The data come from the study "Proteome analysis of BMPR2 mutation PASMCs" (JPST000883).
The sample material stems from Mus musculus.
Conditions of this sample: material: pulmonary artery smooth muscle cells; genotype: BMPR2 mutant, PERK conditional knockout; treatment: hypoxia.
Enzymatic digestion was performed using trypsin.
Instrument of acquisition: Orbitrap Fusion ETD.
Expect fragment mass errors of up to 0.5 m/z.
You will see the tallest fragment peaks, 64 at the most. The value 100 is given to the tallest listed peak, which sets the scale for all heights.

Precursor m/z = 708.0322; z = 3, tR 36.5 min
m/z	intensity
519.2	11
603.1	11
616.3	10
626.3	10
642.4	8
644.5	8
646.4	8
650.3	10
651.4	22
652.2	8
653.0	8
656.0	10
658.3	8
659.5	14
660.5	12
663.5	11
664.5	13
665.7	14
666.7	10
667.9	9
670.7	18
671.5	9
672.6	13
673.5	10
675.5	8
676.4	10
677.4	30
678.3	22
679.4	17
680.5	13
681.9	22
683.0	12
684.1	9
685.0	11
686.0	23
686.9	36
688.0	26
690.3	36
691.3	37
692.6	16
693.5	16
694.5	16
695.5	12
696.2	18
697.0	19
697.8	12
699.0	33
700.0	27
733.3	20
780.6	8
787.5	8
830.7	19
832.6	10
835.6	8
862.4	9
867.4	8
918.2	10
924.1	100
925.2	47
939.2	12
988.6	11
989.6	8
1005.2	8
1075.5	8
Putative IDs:
  LYDAYELKHALKGAGTDEK | 0.99
PTMs: none; Formula: C95H148N24O31; Monoisotopic mass: 2121.0742 Da; Backbone bonds with an ion: 7 of 18; Protein: Annexin A5 (Anxa5, P48036); Residues: 88-106; Organism: Mus musculus; Neutral mass: 2121.075 Da
Annotation: 677.4 -> y7 | 830.7 -> y15++ | 1005.2 -> y18++ | 626.3 -> b5 | 603.1 -> b10++ | 924.1 -> b17++ | 988.6 -> b18++ | 675.5 -> y13-H2O++ | 659.5 -> b11++ or b18+++